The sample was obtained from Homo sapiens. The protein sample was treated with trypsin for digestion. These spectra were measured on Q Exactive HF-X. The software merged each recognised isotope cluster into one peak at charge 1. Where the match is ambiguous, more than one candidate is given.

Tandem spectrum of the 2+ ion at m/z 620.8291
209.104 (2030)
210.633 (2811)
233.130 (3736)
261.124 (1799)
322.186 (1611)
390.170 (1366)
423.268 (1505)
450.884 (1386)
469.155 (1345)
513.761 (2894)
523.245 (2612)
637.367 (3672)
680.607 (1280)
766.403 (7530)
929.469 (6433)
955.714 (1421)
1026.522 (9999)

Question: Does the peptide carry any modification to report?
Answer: Yes. Modification list: a heavy SILAC label on R10.

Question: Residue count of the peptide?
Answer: 10 amino acid residues.

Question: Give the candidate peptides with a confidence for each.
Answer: LTPYEVDELR(+6) [0.99]

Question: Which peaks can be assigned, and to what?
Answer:
1026.522: y8
766.403: y6
929.469: y7
233.130: internal PY-CO
637.367: y5
513.761: y8(2+)
261.124: internal PY
423.268: y3
390.170: internal PYE

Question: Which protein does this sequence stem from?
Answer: Probable ATP-dependent RNA helicase DDX17 (DDX17, Q92841), residues 144 to 153.

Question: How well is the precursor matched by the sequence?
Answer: Since the calculated m/z is 620.8294, the error works out to -0.5 ppm.

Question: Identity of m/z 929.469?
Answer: Peak m/z 929.469 -> y7: the last 7 residues (YEVDELR), charge 1+.